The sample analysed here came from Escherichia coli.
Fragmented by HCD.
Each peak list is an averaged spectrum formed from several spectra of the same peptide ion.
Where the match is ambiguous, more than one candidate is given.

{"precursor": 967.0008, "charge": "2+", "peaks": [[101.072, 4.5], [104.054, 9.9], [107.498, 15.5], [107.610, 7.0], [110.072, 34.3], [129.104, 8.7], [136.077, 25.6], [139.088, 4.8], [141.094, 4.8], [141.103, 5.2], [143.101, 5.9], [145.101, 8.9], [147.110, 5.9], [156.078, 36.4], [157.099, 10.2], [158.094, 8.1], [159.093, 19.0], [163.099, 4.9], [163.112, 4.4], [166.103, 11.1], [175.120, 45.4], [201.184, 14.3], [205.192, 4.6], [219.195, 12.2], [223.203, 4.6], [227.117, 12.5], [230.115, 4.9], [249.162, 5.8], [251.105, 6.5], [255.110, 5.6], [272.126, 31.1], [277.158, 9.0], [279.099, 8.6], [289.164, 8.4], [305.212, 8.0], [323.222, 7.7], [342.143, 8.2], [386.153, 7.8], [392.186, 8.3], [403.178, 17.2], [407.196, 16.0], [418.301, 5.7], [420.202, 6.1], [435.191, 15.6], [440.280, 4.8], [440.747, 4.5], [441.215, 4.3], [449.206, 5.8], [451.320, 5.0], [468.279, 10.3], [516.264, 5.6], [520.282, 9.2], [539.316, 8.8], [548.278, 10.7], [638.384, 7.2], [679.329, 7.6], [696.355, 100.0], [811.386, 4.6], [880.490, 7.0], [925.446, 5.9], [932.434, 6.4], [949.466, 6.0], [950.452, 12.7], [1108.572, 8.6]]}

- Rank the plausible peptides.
  [iTRAQ8plex]-YAVGQGPMWVVVN[Deamidated]AH, probability 99%

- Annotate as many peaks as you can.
  156.078 y1 | 227.117 y2 | 342.143 y3 | 441.215 y4 | 468.279 b1 | 539.316 b2 | 638.384 b3 | 880.490 b6 | 440.280 a1 | 516.264 MWVV internal | 101.072 imm(Q) | 104.054 imm(M) | 110.072 imm(H) | 136.077 imm(Y) | 159.093 imm(W) | 305.212 tag ion

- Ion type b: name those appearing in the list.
  b1, b2, b3 and b6.